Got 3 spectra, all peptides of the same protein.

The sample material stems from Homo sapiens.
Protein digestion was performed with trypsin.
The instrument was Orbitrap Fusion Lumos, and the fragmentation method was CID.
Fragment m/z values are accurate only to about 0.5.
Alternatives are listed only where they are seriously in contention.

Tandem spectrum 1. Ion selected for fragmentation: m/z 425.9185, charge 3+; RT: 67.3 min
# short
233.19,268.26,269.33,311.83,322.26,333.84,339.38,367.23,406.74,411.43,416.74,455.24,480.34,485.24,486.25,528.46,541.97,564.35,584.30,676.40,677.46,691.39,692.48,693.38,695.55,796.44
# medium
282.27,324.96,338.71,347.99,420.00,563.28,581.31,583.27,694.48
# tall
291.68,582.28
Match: (tmt)-HLTIPYFR, 99%
Matched peaks:
322.26: y2
485.24: y3
582.28: y4
291.68: y4^2
796.44: y6
367.23: b1
480.34: b2
581.31: b3
694.48: b4
563.28: b3-H2O
676.40: b4-H2O
338.71: b4-H2O^2
347.99: b4^2 or y5^2
420.00: p-H2O^3
486.25: y3 13C
564.35: b3-H2O 13C
583.27: y4 13C
677.46: b4-H2O 13C
695.55: b4 13C

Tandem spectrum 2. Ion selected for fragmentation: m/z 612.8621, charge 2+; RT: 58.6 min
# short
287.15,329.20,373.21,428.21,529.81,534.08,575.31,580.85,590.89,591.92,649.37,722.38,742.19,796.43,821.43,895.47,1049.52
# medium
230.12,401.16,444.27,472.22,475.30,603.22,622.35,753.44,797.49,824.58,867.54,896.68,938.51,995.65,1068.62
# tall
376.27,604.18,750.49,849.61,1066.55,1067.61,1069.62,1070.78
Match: (tmt)-GNAMFVK(tmt), 99%
Matched peaks:
376.27: y1
475.30: y2
622.35: y3
753.44: y4
824.58: y5
938.51: y6
287.15: b1
401.16: b2
472.22: b3
603.22: b4
750.49: b5
373.21: a2
444.27: a3
575.31: a4
722.38: a5
821.43: a6
604.18: p-H2O^2

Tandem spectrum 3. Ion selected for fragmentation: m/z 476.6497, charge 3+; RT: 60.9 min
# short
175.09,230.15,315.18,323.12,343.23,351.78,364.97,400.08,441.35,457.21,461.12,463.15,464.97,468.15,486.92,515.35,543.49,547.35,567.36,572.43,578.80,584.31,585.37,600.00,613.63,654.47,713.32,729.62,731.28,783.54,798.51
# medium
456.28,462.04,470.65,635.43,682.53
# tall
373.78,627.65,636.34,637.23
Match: (tmt)-LLPETLK(tmt)R, 98%
Matched peaks:
175.09: y1
373.78: y4^2
486.92: y6^2
543.49: y7^2
343.23: b1
456.28: b2
682.53: b4
783.54: b5
627.65: b7^2
515.35: y2-NH3
315.18: a1
470.65: p-H2O^3
457.21: b2 13C

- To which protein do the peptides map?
  Alpha-1-antichymotrypsin (SERPINA3, P01011).

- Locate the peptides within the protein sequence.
  GNAMFVK (138-144), HLTIPYFR (248-255), LLPETLKR (291-298).

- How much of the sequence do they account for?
  Covered: 23 of 423 residues = 5%.